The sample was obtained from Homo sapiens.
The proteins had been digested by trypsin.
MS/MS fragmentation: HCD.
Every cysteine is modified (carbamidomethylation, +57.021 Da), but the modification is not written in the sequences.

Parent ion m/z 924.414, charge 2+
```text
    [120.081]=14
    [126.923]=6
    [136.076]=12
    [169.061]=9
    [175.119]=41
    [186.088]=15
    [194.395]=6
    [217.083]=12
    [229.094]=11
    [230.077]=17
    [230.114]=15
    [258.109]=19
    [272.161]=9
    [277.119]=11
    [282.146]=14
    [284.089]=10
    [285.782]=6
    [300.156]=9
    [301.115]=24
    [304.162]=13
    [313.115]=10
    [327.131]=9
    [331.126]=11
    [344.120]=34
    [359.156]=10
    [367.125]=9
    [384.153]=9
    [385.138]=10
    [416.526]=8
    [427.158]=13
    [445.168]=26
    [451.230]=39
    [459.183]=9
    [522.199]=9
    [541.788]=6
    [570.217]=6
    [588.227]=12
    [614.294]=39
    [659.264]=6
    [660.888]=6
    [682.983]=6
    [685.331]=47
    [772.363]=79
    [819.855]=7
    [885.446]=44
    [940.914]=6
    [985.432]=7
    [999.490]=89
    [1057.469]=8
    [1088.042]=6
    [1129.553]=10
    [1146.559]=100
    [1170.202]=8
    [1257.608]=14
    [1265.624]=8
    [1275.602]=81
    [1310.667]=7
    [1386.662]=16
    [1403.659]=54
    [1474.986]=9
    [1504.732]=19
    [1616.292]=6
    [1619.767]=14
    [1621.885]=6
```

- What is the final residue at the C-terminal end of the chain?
  R, arginine.

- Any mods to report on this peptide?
  Yes, report carbamylation on the N-terminus.

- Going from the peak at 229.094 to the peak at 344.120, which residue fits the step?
  It works out to 115.026, which fits aspartate (D) (residue mass 115.027).

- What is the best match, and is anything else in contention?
  [+43.0058]-ANDTQEFNLSAYFER
Probability correct: 0.99

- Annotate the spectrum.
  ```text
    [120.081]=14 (F immonium)
    [126.923]=6 (unassigned)
    [136.076]=12 (Y immonium)
    [169.061]=9 (unassigned)
    [175.119]=41 (y1)
    [186.088]=15 (unassigned)
    [194.395]=6 (unassigned)
    [217.083]=12 (internal DT)
    [229.094]=11 (b2)
    [230.077]=17 (internal ND)
    [230.114]=15 (internal TQ)
    [258.109]=19 (internal QE)
    [272.161]=9 (internal LSA)
    [277.119]=11 (internal EF)
    [282.146]=14 (unassigned)
    [284.089]=10 (unassigned)
    [285.782]=6 (unassigned)
    [300.156]=9 (unassigned)
    [301.115]=24 (unassigned)
    [304.162]=13 (y2)
    [313.115]=10 (internal NDT-H2O)
    [327.131]=9 (unassigned)
    [331.126]=11 (internal NDT)
    [344.120]=34 (b3)
    [359.156]=10 (internal TQE)
    [367.125]=9 (unassigned)
    [384.153]=9 (unassigned)
    [385.138]=10 (unassigned)
    [416.526]=8 (unassigned)
    [427.158]=13 (b4-H2O)
    [445.168]=26 (b4)
    [451.230]=39 (y3)
    [459.183]=9 (internal NDTQ)
    [522.199]=9 (unassigned)
    [541.788]=6 (unassigned)
    [570.217]=6 (unassigned)
    [588.227]=12 (unassigned)
    [614.294]=39 (y4)
    [659.264]=6 (unassigned)
    [660.888]=6 (unassigned)
    [682.983]=6 (unassigned)
    [685.331]=47 (y5)
    [772.363]=79 (y6)
    [819.855]=7 (unassigned)
    [885.446]=44 (y7)
    [940.914]=6 (unassigned)
    [985.432]=7 (unassigned)
    [999.490]=89 (y8)
    [1057.469]=8 (unassigned)
    [1088.042]=6 (unassigned)
    [1129.553]=10 (unassigned)
    [1146.559]=100 (y9)
    [1170.202]=8 (unassigned)
    [1257.608]=14 (unassigned)
    [1265.624]=8 (unassigned)
    [1275.602]=81 (y10)
    [1310.667]=7 (unassigned)
    [1386.662]=16 (unassigned)
    [1403.659]=54 (y11)
    [1474.986]=9 (unassigned)
    [1504.732]=19 (unassigned)
    [1616.292]=6 (unassigned)
    [1619.767]=14 (unassigned)
    [1621.885]=6 (unassigned)
```

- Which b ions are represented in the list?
  b2, b3 and b4.

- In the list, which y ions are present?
  y1, y2, y3, y4, y5, y6, y7, y8, y9, y10 and y11.

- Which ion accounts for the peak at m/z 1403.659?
  The ion at m/z 1403.659 is y11, corresponding to the last 11 residues (QEFNLSAYFER), charge 1+.